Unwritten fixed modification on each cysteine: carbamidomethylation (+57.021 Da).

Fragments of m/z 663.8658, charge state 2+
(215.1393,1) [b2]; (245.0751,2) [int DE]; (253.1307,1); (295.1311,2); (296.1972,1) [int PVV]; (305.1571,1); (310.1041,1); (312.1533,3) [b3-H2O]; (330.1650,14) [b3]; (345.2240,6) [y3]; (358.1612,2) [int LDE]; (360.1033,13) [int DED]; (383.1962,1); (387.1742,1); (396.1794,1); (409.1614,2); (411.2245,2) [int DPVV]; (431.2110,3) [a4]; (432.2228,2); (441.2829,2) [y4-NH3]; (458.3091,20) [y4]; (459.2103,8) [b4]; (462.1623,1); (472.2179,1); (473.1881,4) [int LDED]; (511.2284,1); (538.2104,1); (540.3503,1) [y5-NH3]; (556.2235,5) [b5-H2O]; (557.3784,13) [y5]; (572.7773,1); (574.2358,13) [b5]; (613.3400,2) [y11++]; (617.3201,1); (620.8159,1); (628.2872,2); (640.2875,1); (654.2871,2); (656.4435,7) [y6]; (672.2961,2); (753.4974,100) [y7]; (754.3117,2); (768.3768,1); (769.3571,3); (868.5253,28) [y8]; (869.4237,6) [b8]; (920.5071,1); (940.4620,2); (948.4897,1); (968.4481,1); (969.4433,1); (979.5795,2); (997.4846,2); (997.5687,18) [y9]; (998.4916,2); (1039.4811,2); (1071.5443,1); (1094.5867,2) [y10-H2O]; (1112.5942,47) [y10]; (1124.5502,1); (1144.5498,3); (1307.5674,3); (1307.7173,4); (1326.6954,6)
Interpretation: TLDEDPVVLGLR
Confidence: firm
PTMs: none
Theoretical neutral mass: 1325.7191 Da
Precursor error: -1.5 ppm
Bond coverage: 9 of 11
Organism: Caulobacter vibrioides
Neutral mass: 1325.717 Da
Order taken from the database: G10-R12

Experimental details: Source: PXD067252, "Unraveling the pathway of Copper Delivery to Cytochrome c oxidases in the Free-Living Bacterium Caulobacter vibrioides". Material from Caulobacter vibrioides NA1000 was analysed. Sample details: strain: NA1000; material: whole cells. The protease here was trypsin. Measured on timsTOF Pro.